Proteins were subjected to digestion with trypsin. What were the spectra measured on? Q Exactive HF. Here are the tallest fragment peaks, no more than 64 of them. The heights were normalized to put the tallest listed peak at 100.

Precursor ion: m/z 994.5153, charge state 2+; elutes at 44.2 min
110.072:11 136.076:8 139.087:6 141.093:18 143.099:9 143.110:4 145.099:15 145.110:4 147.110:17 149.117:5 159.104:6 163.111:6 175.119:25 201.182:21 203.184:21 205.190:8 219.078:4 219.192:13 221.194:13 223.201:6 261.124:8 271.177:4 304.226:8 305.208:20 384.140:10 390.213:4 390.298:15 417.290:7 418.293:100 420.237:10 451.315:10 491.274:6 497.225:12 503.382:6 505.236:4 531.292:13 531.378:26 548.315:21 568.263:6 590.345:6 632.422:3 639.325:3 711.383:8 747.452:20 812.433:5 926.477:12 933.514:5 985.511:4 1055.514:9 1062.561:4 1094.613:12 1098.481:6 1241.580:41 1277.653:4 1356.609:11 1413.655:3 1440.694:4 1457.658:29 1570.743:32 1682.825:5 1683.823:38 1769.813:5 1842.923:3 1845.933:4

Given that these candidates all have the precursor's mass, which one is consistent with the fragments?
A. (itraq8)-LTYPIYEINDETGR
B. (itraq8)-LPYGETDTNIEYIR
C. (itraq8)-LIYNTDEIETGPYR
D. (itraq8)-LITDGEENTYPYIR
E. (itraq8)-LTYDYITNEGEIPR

Answer: D, (itraq8)-LITDGEENTYPYIR.

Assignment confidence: 0.99
Fragment assignments:
Imm-Y: 136.076
y1: 175.119
internal-YP: 261.124
y2-NH3: 271.177
a1: 390.298
b1: 418.293
a2: 503.382
y4-NH3: 531.292
b2: 531.378
y4: 548.315
b3: 632.422
y5: 711.383
b4: 747.452
y6: 812.433
y7: 926.477
b6: 933.514
precursor-H2O 2+: 985.511
y8: 1055.514
b7: 1062.561
y10: 1241.580
b9: 1277.653
y11: 1356.609
b10: 1440.694
y12: 1457.658
y13: 1570.743
b12-H2O: 1682.825
b12-NH3: 1683.823